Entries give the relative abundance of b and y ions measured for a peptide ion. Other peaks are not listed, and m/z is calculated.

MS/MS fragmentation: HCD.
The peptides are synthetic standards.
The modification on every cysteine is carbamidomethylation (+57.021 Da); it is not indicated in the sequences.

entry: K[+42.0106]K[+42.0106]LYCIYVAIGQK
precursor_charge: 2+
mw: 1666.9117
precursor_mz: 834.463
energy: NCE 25
| MZ | norm. int. (%) | ion |
| :--- | :--- | :--- |
| 147.113 | 3 | y1 |
| 275.171 | 3 | y2 |
| 332.193 | 46 | y3 |
| 341.218 | 90 | b2 |
| 445.277 | 17 | y4 |
| 454.302 | 62 | b3 |
| 516.314 | 32 | y5 |
| 527.276 | 2 | b7^2 |
| 576.810 | 5 | b8^2 |
| 612.328 | 5 | b9^2 |
| 615.382 | 14 | y6 |
| 617.366 | 21 | b4 |
| 668.870 | 1 | b10^2 |
| 749.410 | 7 | y12^2 |
| 777.396 | 9 | b5 |
| 778.446 | 31 | y7 |
| 890.480 | 14 | b6 |
| 891.530 | 17 | y8 |
| 1051.560 | 49 | y9 |
| 1053.544 | 8 | b7 |
| 1152.612 | 10 | b8 |
| 1214.624 | 78 | y10 |
| 1223.649 | 11 | b9 |
| 1327.708 | 100 | y11 |
| 1336.733 | 8 | b10 |
| 1497.813 | 8 | y12 |
$$$$

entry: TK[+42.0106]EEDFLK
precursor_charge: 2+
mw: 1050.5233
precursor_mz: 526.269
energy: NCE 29
| MZ | norm. int. (%) | ion |
| :--- | :--- | :--- |
| 147.113 | 17 | y1 |
| 260.197 | 8 | y2 |
| 272.160 | 34 | b2 |
| 401.203 | 8 | b3 |
| 407.265 | 10 | y3 |
| 475.745 | 27 | y7^2 |
| 522.292 | 7 | y4 |
| 530.246 | 2 | b4 |
| 645.273 | 6 | b5 |
| 651.335 | 17 | y5 |
| 780.377 | 100 | y6 |
| 792.341 | 3 | b6 |
| 950.483 | 12 | y7 |
$$$$

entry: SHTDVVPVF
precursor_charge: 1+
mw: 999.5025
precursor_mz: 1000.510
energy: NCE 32
| MZ | norm. int. (%) | ion |
| :--- | :--- | :--- |
| 225.098 | 57 | b2 |
| 326.146 | 18 | b3 |
| 362.207 | 10 | y3 |
| 441.173 | 69 | b4 |
| 461.276 | 2 | y4 |
| 540.241 | 100 | b5 |
| 639.310 | 41 | b6 |
| 736.362 | 3 | b7 |
$$$$

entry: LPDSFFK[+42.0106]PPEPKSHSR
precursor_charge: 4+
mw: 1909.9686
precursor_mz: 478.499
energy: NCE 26
| MZ | norm. int. (%) | ion |
| :--- | :--- | :--- |
| 345.517 | 13 | y9^3 |
| 356.198 | 7 | y6^2 |
| 402.219 | 1 | y10^3 |
| 413.203 | 1 | b4 |
| 439.226 | 2 | b7^2 |
| 451.242 | 2 | y11^3 |
| 469.246 | 19 | y8^2 |
| 486.242 | 2 | y4 |
| 517.773 | 100 | y9^2 |
| 560.271 | 4 | b5 |
| 599.969 | 3 | y15^3 |
| 602.825 | 6 | y10^2 |
| 676.359 | 2 | y11^2 |
| 707.340 | 5 | b6 |
| 711.390 | 8 | y6 |
| 840.432 | 1 | y7 |
| 877.445 | 2 | b7 |
| 937.485 | 3 | y8 |
$$$$

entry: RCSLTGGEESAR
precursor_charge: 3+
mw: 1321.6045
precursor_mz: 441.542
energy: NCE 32
| MZ | norm. int. (%) | ion |
| :--- | :--- | :--- |
| 167.098 | 1 | y3^2 |
| 175.119 | 25 | y1 |
| 202.589 | 5 | b3^2 |
| 246.156 | 15 | y2 |
| 259.131 | 1 | b4^2 |
| 296.140 | 1 | y5^2 |
| 309.655 | 23 | b5^2 |
| 317.139 | 11 | b2 |
| 324.651 | 1 | y6^2 |
| 333.188 | 66 | y3 |
| 338.166 | 2 | b6^2 |
| 366.677 | 2 | b7^2 |
| 403.686 | 2 | y8^2 |
| 404.171 | 79 | b3 |
| 462.231 | 100 | y4 |
| 517.255 | 78 | b4 |
| 591.273 | 29 | y5 |
| 618.303 | 24 | b5 |
| 648.295 | 41 | y6 |
| 675.324 | 18 | b6 |
| 705.316 | 98 | y7 |
| 732.346 | 24 | b7 |
| 806.364 | 23 | y8 |
| 861.388 | 8 | b8 |
$$$$

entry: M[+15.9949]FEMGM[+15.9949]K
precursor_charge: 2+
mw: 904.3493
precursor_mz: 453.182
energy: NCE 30
| MZ | norm. int. (%) | ion |
| :--- | :--- | :--- |
| 147.113 | 88 | y1 |
| 294.148 | 33 | y2 |
| 295.111 | 41 | b2 |
| 351.170 | 73 | y3 |
| 424.154 | 37 | b3 |
| 482.210 | 100 | y4 |
| 611.253 | 89 | y5 |
| 758.321 | 57 | y6 |
$$$$

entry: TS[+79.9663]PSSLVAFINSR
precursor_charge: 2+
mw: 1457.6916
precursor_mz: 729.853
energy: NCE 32
| MZ | norm. int. (%) | ion |
| :--- | :--- | :--- |
| 175.119 | 3 | y1 |
| 262.151 | 3 | y2 |
| 269.053 | 9 | b2 |
| 376.194 | 12 | y3 |
| 489.278 | 17 | y4 |
| 595.830 | 11 | y11^2 |
| 636.346 | 47 | y5 |
| 707.383 | 100 | y6 |
| 806.452 | 82 | y7 |
| 919.536 | 28 | y8 |
| 1006.568 | 30 | y9 |
| 1093.600 | 32 | y10 |
| 1190.653 | 11 | y11 |
$$$$

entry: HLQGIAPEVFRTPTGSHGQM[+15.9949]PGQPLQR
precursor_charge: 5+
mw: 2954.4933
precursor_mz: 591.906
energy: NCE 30
| MZ | norm. int. (%) | ion |
| :--- | :--- | :--- |
| 175.119 | 6 | y1 |
| 251.150 | 19 | b2 |
| 257.161 | 21 | y4^2 |
| 275.161 | 4 | b5^2 |
| 303.178 | 6 | y2 |
| 310.679 | 2 | b6^2 |
| 379.209 | 4 | b3 |
| 416.262 | 8 | y3 |
| 436.230 | 14 | b4 |
| 513.314 | 100 | y4 |
| 549.314 | 21 | b5 |
| 620.352 | 22 | b6 |
| 629.327 | 2 | b18^3 |
| 641.373 | 9 | y5 |
| 672.013 | 18 | b19^3 |
| 704.025 | 3 | y19^3 |
| 721.025 | 31 | b20^3 |
| 747.039 | 2 | y20^3 |
| 753.376 | 3 | b21^3 |
| 772.383 | 14 | b22^3 |
| 779.390 | 9 | y21^3 |
| 795.447 | 9 | y7 |
| 815.069 | 2 | b23^3 |
| 846.447 | 3 | b8 |
| 914.976 | 2 | b17^2 |
$$$$

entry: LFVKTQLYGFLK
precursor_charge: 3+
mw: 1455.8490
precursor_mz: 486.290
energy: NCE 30
| MZ | norm. int. (%) | ion |
| :--- | :--- | :--- |
| 147.113 | 35 | y1 |
| 260.197 | 32 | y2 |
| 261.160 | 32 | b2 |
| 314.179 | 2 | y5^2 |
| 407.265 | 9 | y3 |
| 464.287 | 38 | y4 |
| 549.321 | 63 | y9^2 |
| 598.856 | 53 | y10^2 |
| 627.350 | 45 | y5 |
| 672.390 | 62 | y11^2 |
| 717.429 | 12 | b6 |
| 740.434 | 23 | y6 |
| 830.513 | 8 | b7 |
| 868.493 | 20 | y7 |
| 969.540 | 100 | y8 |
| 1050.598 | 3 | b9 |
| 1097.635 | 24 | y9 |
$$$$

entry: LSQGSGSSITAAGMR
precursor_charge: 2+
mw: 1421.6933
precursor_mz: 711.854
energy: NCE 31
| MZ | norm. int. (%) | ion |
| :--- | :--- | :--- |
| 201.123 | 10 | b2 |
| 363.181 | 10 | y3 |
| 386.203 | 6 | b4 |
| 434.218 | 15 | y4 |
| 505.255 | 9 | y5 |
| 606.303 | 36 | y6 |
| 611.796 | 8 | y13^2 |
| 719.387 | 14 | y7 |
| 806.419 | 40 | y8 |
| 893.451 | 19 | y9 |
| 950.472 | 57 | y10 |
| 1037.504 | 41 | y11 |
| 1094.526 | 100 | y12 |
| 1222.584 | 10 | y13 |
| 1309.616 | 9 | y14 |
$$$$

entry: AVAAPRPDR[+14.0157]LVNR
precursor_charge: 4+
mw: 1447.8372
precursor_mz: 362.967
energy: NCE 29
| MZ | norm. int. (%) | ion |
| :--- | :--- | :--- |
| 171.113 | 8 | b2 |
| 175.119 | 6 | y1 |
| 336.219 | 16 | y5^2 |
| 379.560 | 6 | y9^3 |
| 388.230 | 3 | y3 |
| 389.714 | 2 | b8^2 |
| 403.239 | 5 | y10^3 |
| 426.918 | 100 | y11^3 |
| 442.259 | 7 | y7^2 |
| 459.941 | 17 | y12^3 |
| 501.314 | 3 | y4 |
$$$$

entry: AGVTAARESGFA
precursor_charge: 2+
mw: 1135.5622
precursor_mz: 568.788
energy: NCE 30
| MZ | norm. int. (%) | ion |
| :--- | :--- | :--- |
| 129.066 | 4 | b2 |
| 228.134 | 21 | b3 |
| 237.123 | 17 | y2 |
| 294.145 | 3 | y3 |
| 329.182 | 16 | b4 |
| 400.219 | 6 | b5 |
| 450.730 | 4 | b10^2 |
| 455.225 | 7 | y9^2 |
| 504.759 | 2 | y10^2 |
| 524.265 | 6 | b11^2 |
| 627.357 | 3 | b7 |
| 666.321 | 13 | y6 |
| 737.358 | 47 | y7 |
| 756.400 | 6 | b8 |
| 808.395 | 57 | y8 |
| 843.432 | 8 | b9 |
| 900.453 | 43 | b10 |
| 909.442 | 100 | y9 |
| 1008.511 | 5 | y10 |
| 1047.522 | 7 | b11 |
| 1065.532 | 5 | y11 |
$$$$